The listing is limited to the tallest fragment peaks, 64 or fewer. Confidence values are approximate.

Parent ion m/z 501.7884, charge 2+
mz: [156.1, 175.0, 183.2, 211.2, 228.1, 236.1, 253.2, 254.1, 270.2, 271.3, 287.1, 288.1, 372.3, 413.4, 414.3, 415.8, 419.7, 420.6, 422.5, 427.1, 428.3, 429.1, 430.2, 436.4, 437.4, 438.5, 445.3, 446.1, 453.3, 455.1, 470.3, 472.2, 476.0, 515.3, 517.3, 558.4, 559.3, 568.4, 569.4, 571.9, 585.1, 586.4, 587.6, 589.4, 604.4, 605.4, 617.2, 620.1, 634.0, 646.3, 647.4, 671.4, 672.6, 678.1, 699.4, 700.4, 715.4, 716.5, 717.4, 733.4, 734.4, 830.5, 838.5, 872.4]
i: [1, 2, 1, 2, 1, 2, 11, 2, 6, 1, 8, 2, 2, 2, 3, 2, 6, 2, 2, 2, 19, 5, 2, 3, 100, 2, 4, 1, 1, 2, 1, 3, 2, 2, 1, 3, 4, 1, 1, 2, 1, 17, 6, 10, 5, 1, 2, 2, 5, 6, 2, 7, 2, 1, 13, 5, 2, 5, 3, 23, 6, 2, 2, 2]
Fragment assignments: b(2)-NH3 at 253.2, b(2) at 270.2, y(2)-NH3 at 287.1, b(8)++ at 428.3, y(8)++ at 445.3, a(6) at 558.4, y(5) at 559.3, b(6) at 586.4, b(6) M+1 at 587.6, y(6) at 646.3, y(6) M+1 at 647.4, a(7) at 671.4, b(7) at 699.4, b(7) M+1 at 700.4, y(7)-NH3 at 716.5, y(7)-NH3 M+1 at 717.4, y(7) at 733.4, y(7) M+1 at 734.4
Proposed sequence: LRSSAAIRE - 99%
Modifications: none
Calculated mass: 1001.5618 Da
Mass error: +0.5 ppm
Intensity explained: 42%
Cleavages seen: 7 of 8
Source protein: Inosine-5'-monophosphate dehydrogenase (gua1, O14344)
Taxon: Schizosaccharomyces pombe

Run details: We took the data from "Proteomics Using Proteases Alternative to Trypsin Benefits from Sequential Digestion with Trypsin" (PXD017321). Source species: Schizosaccharomyces pombe OY26. The sample: strain: oy26; material: whole cell lysate; extract: in-gel digest with GluC. Protease for the digest: Glu-C. Mass spectrometer: LTQ Orbitrap Elite. Fragmentation method: CID. Fragments were measured at unit resolution, so match them within 0.5 m/z.